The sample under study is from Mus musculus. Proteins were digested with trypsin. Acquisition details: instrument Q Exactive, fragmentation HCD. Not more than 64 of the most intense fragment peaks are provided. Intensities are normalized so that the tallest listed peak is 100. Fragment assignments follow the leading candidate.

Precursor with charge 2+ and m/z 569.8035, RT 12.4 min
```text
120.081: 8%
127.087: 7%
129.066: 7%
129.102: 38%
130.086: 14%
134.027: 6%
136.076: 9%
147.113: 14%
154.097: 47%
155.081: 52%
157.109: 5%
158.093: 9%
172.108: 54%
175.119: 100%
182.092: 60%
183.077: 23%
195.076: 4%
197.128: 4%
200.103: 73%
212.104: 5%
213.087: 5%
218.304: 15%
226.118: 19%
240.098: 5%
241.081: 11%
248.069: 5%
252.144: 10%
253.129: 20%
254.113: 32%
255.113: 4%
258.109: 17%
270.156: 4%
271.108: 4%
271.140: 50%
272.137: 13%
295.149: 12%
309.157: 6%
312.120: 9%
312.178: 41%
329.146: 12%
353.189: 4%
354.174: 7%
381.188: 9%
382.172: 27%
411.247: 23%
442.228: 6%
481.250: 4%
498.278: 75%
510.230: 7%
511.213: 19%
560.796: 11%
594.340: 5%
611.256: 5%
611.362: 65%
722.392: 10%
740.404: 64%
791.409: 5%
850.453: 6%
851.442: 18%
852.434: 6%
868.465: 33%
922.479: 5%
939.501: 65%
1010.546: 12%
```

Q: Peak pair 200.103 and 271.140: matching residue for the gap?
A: That is a gap of 71.037, so it matches alanine (A) (residue mass 71.037).

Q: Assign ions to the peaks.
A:
175.12	y1
498.28	y4
200.10	b2
611.36	y5
939.50	y8
740.40	y6
182.09	b2-H2O
172.11	a2
271.14	b3
312.18	y2
868.47	y7
254.11	b3-NH3
382.17	b4-NH3
183.08	b2-NH3
411.25	y3
253.13	b3-H2O
511.21	b5-NH3
851.44	y7-NH3
258.11	QE internal
329.15	AQE internal
1010.55	y9
295.15	y2-NH3
560.80	precursor-H2O^2
722.39	y6-H2O
158.09	y1-NH3
381.19	b4-H2O
510.23	b5-H2O
442.23	AQEL internal
850.45	y7-H2O
240.10	QE-H2O internal
922.48	y8-NH3
594.34	y5-NH3
157.11	y1-H2O
481.25	y4-NH3

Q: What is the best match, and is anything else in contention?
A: QAAQELSVHR [99%]

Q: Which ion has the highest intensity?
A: The peak at m/z 175.119 belongs to y1, i.e. the last residue (R), charge 1+.

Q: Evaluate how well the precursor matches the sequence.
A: Error in ppm: +3.0 (calculated m/z 569.8018).

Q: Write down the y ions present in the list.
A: y1, y2, y3, y4, y5, y6, y7, y8 and y9.

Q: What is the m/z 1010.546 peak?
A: Peak m/z 1010.546 -> y9: the last 9 residues (AAQELSVHR), charge 1+.